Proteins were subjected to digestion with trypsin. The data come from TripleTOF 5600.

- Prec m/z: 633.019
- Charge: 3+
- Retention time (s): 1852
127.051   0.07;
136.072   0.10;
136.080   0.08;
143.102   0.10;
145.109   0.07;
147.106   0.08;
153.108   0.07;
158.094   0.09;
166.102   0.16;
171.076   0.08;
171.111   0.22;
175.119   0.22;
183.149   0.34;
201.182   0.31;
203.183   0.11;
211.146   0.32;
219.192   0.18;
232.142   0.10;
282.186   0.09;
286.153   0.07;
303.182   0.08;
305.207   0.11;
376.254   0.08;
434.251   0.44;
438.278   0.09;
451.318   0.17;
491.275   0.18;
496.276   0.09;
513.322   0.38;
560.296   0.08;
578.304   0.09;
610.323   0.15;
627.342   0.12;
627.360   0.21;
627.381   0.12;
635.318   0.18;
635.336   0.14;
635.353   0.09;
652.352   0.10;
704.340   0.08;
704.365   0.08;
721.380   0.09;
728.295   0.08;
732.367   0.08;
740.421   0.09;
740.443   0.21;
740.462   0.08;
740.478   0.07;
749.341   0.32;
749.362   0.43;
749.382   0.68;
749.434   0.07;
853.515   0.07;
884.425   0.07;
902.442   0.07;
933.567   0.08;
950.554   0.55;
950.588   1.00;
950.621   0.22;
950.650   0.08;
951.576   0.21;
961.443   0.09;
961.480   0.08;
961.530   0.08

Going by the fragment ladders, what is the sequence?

Given a precursor m/z of 633.019 and a charge of 3+, the neutral mass equals 1896.035 Da.

y fragments, read from the C-terminus, starting with one water and one proton (19.018):
y1 175.119: +156.101 = R
y2 232.142: +57.023 = G
y3 303.182: +71.040 = A
y5 513.322: +210.140 = a gap consistent with L/I + P
y6 627.360: +114.038 = N
y7 740.443: +113.083 = L/I
y8 853.515: +113.072 = L/I
Step from the final y ion to the whole peptide (MH+): 1043.53 = residues not identified by this step

b series, read from the N-terminus, starting from a proton (1.007):
b1 434.251: +433.244 = E with the terminal +304.21
b2 491.275: +57.024 = G
b3 578.304: +87.029 = S
b4 635.336: +57.032 = G
b5 749.382: +114.046 = N

Given the precursor mass, the b ion at 749.382 and the y ion at 853.515 break bonds that are 295.15 apart: residues not identified by this step

The steps fix (itraq8)-EGSGN[295.15 Da]LLN[210.140 Da]AGR, where a mass stands for residues that they leave open. L = Leu or Ile.

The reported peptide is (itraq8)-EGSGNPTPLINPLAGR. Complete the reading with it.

PTP weighs 295.153, for the gap of 295.15.
PL weighs 210.137, for the gap of 210.140.
Whole peptide: calculated 1896.037 Da, measured 1896.035.

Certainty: confident, 99%
Assignments: y9 = 950.588, b5 = 749.382, b1 = 434.251, y5 = 513.322, int PL-CO = 183.149, int PL = 211.146, y1 = 175.119, y7 = 740.443, y6 = 627.360, b2 = 491.275, y6-NH3 = 610.323, b4 = 635.336, parent-NH3+++ = 627.342, y2 = 232.142, y1-NH3 = 158.094, b3 = 578.304, a5 = 721.380, b3-H2O = 560.296, y3 = 303.182, y9-NH3 = 933.567, y8 = 853.515, y3-NH3 = 286.153